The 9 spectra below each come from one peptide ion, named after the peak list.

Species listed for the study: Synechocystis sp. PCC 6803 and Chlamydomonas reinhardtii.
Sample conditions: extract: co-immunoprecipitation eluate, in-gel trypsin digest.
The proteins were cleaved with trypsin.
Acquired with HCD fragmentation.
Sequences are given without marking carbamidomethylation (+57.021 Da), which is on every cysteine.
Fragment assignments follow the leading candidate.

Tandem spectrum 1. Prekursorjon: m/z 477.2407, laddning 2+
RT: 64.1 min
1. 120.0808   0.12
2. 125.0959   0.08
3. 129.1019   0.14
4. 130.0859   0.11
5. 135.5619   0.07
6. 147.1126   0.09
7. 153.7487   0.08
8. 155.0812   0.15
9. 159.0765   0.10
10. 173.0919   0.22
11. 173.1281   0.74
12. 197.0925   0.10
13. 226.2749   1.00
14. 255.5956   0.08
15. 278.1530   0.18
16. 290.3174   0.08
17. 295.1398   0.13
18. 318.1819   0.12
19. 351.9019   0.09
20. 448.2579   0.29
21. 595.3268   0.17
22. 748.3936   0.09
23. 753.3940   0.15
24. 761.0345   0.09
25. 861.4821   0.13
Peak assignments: 120.0808 = imm(F); 129.1019 = y_1-H2O; 130.0859 = y_1-NH3; 147.1126 = y_1; 173.0919 = a_2; 278.1530 = y_2; 318.1819 = internal-FGL; 448.2579 = y_4; 595.3268 = y_5; 753.3940 = y_7
Best match: EASAFGLMK (prob. 0.99)
PTMs: none
Elemental formula: C42H68N10O13S
Precursor error: -2.0 ppm
Bond coverage: 5 of 8
Organism: Chlamydomonas reinhardtii
Residues whose order the peaks leave open: E1-A2, S3-A4, G6-L7

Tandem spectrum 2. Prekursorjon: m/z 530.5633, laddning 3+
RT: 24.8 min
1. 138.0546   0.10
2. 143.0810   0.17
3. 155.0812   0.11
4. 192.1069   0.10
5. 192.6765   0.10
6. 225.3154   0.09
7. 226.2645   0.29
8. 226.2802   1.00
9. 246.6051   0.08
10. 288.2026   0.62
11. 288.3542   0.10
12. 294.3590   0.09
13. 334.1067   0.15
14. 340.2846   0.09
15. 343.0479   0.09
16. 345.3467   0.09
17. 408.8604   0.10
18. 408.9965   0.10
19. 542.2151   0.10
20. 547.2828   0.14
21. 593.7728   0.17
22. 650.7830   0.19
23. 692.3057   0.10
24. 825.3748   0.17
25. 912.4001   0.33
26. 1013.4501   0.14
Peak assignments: 143.0810 = b_2; 334.1067 = internal-AM[Oxidation]D; 547.2828 = y_4; 650.7830 = y_11 2+; 825.3748 = y_6; 912.4001 = y_7; 1013.4501 = y_8
Best match: AAM[Oxidation]DATTSDYDREK (prob. 0.90)
PTMs: oxidation on M3
Elemental formula: C63H100N18O28S
Precursor error: +0.3 ppm
Bond coverage: 6 of 13
Organism: Chlamydomonas reinhardtii
Residues whose order the peaks leave open: D4-T6, D9-Y10, D11-K14

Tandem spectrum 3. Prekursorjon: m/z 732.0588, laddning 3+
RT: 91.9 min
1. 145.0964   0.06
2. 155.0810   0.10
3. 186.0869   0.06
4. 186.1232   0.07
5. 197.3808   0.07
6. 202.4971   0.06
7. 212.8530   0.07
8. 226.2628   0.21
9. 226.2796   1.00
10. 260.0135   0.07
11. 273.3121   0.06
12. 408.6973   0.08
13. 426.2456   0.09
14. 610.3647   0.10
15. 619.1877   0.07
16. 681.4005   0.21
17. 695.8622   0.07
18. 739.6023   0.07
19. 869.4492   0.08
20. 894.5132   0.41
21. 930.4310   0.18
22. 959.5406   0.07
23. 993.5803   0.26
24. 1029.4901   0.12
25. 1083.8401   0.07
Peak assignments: 145.0964 = y_3 2+; 155.0810 = b_2-H2O; 426.2456 = y_4; 610.3647 = y_6; 681.4005 = y_7; 894.5132 = y_9; 993.5803 = y_10
Best match: ATPGFSGADLANVVNVAALHAAK (prob. 0.90)
PTMs: none
Elemental formula: C97H156N28O30
Precursor error: +0.2 ppm
Bond coverage: 6 of 22
Organism: Chlamydomonas reinhardtii
Residues whose order the peaks leave open: A1-V13, N15-V16, A18-L19, A21-K23

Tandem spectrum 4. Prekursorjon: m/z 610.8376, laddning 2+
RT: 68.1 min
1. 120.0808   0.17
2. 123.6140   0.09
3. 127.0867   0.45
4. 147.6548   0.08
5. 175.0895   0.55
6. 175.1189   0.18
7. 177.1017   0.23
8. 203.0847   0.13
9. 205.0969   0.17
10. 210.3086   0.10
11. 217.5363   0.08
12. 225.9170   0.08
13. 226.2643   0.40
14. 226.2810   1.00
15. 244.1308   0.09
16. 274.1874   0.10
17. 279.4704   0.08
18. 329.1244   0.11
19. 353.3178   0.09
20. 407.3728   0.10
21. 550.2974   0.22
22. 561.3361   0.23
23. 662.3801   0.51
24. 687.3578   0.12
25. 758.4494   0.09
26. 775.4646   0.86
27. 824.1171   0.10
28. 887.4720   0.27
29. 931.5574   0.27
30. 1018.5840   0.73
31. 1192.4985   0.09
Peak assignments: 175.0895 = a_2; 175.1189 = y_1; 203.0847 = b_2; 244.1308 = internal-SGV; 274.1874 = y_2; 329.1244 = b_4-H2O; 561.3361 = y_5; 662.3801 = y_6; 775.4646 = y_7; 931.5574 = y_9; 1018.5840 = y_10
Best match: AMSGVLTSSIVR (prob. 0.99)
PTMs: none
Elemental formula: C51H93N15O17S
Precursor error: +1.0 ppm
Bond coverage: 7 of 11
Organism: Chlamydomonas reinhardtii
Residues whose order the peaks leave open: A1-M2, G4-V5, S8-I10

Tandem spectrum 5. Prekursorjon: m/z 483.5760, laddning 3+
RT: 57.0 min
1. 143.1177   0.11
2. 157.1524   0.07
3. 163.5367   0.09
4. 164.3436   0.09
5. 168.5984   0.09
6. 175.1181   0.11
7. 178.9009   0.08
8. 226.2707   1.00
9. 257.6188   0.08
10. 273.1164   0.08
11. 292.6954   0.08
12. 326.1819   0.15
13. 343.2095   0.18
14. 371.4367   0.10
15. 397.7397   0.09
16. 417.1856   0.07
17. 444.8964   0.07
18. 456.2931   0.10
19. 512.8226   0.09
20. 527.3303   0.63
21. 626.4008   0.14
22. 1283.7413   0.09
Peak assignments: 175.1181 = y_1; 326.1819 = y_3-NH3; 343.2095 = y_3; 456.2931 = y_4; 527.3303 = y_5; 626.4008 = y_6
Best match: GGSTGYDNAVALPAR (prob. 0.90)
PTMs: none
Elemental formula: C61H97N19O22
Precursor error: +0.4 ppm
Bond coverage: 5 of 14
Residues whose order the peaks leave open: G1-A9, P13-A14

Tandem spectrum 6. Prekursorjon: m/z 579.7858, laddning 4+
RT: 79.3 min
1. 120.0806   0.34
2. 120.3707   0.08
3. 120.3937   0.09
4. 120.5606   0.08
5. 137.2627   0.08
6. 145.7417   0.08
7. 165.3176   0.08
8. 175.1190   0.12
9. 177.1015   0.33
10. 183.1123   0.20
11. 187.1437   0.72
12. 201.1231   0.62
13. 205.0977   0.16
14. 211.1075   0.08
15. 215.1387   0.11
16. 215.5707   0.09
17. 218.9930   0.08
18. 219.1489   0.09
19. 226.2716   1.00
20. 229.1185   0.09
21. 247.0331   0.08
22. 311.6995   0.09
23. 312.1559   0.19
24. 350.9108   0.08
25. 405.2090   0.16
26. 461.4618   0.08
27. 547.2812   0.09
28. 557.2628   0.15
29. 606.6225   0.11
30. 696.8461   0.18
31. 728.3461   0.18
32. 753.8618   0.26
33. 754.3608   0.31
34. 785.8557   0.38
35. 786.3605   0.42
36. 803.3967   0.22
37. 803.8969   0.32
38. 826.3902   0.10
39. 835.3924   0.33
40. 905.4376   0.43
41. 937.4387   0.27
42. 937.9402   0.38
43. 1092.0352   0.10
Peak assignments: 120.0806 = imm(F); 175.1190 = y_1; 201.1231 = a_2; 211.1075 = b_2-H2O; 229.1185 = b_2; 312.1559 = b_3-H2O; 405.2090 = y_6 2+; 547.2812 = y_4; 557.2628 = y_13 3+; 696.8461 = b_12 2+; 728.3461 = y_11 2+; 753.8618 = y_12-CH4SO 2+; 754.3608 = b_13 2+; 785.8557 = y_12 2+; 786.3605 = y_12 2+ isotope; 803.3967 = y_13-CH4SO 2+; 803.8969 = y_13-CH4SO 2+ isotope; 826.3902 = y_13-H2O 2+; 835.3924 = y_13 2+; 905.4376 = y_15-CH4SO 2+; 937.4387 = y_15 2+; 937.9402 = y_15 2+ isotope
Best match: EVTLGFVDLM[Oxidation]RDDYVEKDR (prob. 0.99)
PTMs: oxidation on M10
Elemental formula: C100H158N26O35S
Precursor error: +1.6 ppm
Bond coverage: 9 of 18
Organism: Chlamydomonas reinhardtii
Residues whose order the peaks leave open: E1-V2, T3-L4, G5-F6, L9-D12, Y14-V15, E16-D18

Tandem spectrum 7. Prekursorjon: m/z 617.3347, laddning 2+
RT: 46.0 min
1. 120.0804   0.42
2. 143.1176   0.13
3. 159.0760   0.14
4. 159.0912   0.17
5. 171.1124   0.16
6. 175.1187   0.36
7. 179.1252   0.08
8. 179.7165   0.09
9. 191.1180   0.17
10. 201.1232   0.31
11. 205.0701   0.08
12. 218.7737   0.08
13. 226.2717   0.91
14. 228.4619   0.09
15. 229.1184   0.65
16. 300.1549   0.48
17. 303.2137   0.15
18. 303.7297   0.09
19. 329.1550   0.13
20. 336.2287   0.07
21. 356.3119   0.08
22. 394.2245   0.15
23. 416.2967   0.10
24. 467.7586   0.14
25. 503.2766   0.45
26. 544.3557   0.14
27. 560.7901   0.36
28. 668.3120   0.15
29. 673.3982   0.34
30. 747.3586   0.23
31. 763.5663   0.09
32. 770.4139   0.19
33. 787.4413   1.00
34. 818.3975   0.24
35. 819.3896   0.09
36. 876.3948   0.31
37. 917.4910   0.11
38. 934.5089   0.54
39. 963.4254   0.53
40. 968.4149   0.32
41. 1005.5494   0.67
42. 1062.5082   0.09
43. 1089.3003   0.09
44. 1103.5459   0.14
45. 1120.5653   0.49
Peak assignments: 120.0804 = imm(F); 175.1187 = y_1; 201.1232 = a_2; 229.1184 = b_2; 300.1549 = b_3; 303.2137 = y_2; 394.2245 = y_6 2+; 416.2967 = y_3; 467.7586 = y_7 2+; 503.2766 = y_8 2+; 544.3557 = y_4; 560.7901 = y_9 2+; 673.3982 = y_5; 770.4139 = y_6-NH3; 787.4413 = y_6; 917.4910 = y_7-NH3; 934.5089 = y_7; 1005.5494 = y_8; 1103.5459 = y_9-NH3; 1120.5653 = y_9
Best match: LDAFNEQLKR (prob. 0.99)
PTMs: none
Elemental formula: C54H88N16O17
Precursor error: +2.8 ppm
Bond coverage: 9 of 9
Residues whose order the peaks leave open: none

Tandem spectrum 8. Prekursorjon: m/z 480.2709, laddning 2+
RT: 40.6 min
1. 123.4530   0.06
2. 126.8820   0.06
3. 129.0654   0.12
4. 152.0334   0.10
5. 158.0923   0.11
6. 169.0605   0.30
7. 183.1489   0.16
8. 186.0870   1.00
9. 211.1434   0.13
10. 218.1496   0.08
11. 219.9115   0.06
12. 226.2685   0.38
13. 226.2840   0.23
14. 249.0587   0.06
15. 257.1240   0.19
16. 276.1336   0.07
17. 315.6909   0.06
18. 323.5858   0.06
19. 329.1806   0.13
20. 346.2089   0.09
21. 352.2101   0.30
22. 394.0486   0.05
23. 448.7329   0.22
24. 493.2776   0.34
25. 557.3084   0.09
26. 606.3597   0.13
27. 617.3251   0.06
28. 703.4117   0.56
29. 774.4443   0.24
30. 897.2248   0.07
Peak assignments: 158.0923 = a_2; 169.0605 = b_2-NH3; 183.1489 = internal-PI-CO; 186.0870 = b_2; 211.1434 = internal-PI; 218.1496 = y_2; 257.1240 = b_3; 276.1336 = internal-FQ; 329.1806 = y_3-NH3; 346.2089 = y_3; 352.2101 = y_6 2+; 493.2776 = y_4; 557.3084 = internal-PIFQA; 606.3597 = y_5; 703.4117 = y_6; 774.4443 = y_7
Best match: GQAPIFQAK (prob. 0.99)
PTMs: none
Elemental formula: C44H70N12O12
Precursor error: +3.8 ppm
Bond coverage: 6 of 8
Organism: Chlamydomonas reinhardtii
Residues whose order the peaks leave open: G1-Q2, A8-K9

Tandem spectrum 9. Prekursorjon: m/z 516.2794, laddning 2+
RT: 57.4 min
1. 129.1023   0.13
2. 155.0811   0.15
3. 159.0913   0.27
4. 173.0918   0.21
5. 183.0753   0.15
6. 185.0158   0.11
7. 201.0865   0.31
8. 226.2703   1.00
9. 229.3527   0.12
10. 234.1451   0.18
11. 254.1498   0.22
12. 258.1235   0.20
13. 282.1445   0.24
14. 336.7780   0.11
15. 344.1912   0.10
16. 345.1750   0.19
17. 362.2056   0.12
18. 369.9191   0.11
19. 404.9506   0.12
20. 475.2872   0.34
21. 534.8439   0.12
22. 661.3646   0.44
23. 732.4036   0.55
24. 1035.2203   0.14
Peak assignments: 129.1023 = y_1-H2O; 159.0913 = imm(W); 173.0918 = a_2; 183.0753 = b_2-H2O; 201.0865 = b_2; 234.1451 = y_2; 258.1235 = internal-AW; 282.1445 = b_3-H2O; 344.1912 = y_3-H2O; 345.1750 = y_3-NH3; 362.2056 = y_3; 475.2872 = y_4; 661.3646 = y_5; 732.4036 = y_6
Best match: EAVAWIQSK (prob. 0.99)
PTMs: none
Elemental formula: C47H74N12O14
Precursor error: -0.5 ppm
Bond coverage: 6 of 8
Organism: Chlamydomonas reinhardtii
Residues whose order the peaks leave open: E1-A2, S8-K9